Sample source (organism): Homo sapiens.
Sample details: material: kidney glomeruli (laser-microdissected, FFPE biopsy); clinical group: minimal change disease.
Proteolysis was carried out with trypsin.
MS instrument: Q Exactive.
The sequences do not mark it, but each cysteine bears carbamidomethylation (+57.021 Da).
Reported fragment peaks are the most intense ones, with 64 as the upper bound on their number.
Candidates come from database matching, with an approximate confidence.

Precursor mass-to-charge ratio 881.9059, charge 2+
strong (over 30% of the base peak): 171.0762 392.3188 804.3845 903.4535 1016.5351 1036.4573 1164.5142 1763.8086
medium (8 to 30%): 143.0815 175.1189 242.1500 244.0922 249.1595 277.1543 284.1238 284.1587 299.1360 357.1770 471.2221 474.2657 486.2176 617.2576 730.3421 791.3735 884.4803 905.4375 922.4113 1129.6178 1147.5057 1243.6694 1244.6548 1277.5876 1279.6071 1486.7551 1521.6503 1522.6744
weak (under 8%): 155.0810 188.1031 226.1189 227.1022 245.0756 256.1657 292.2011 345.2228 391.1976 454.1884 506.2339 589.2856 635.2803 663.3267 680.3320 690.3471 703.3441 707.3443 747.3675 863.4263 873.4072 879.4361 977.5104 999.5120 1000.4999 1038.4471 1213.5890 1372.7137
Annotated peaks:
ion	m/z
y1 +R	175.1189
y4 +EMA	506.2339
y5 +E	635.2803
y6 +K[Formyl]	791.3735
y7 +M	922.4113
y8 +N	1036.4573
y9 +Q	1164.5142
y10 +I	1277.5876
y12 +DE	1521.6503
b2 +LQ	242.1500
b3 +D	357.1770
b4 +E	486.2176
p-NH3 2+	873.4072
Sequences that fit:
- LQDEIQNMK[Formyl]EEMAR (fairly high)
Modifications: formylation on K9
Chemical formula: C71H119N21O27S2
Mass error: -3.0 ppm
Measured neutral mass: 1761.797 Da
Residues the ladder does not order: L1-Q2, E11-A13